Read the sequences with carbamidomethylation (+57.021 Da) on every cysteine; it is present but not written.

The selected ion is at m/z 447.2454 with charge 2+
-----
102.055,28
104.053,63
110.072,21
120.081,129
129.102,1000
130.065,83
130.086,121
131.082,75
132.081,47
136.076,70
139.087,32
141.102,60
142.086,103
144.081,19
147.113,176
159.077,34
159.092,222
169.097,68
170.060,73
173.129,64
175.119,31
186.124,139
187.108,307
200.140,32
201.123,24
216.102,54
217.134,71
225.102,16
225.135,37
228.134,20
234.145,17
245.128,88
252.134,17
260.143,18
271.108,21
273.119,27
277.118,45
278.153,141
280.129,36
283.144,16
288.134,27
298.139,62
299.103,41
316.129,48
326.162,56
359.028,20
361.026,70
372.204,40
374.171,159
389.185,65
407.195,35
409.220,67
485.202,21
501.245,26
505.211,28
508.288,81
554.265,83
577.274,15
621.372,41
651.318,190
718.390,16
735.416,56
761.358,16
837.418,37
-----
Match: SANLVFSR
Confidence in the match: medium
Observed mass: 892.476 Da
Assignments:
175.119: y1
409.220: y3
508.288: y4
621.372: y5
735.416: y6
159.077: b2
273.119: b3
718.390: y6-NH3
131.082: a2
120.081: imm(F)

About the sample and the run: The study's record names Homo sapiens and Mycobacterium tuberculosis H37Rv. Proteins were proteolysed with trypsin. Acquisition was done on Q Exactive HF-X.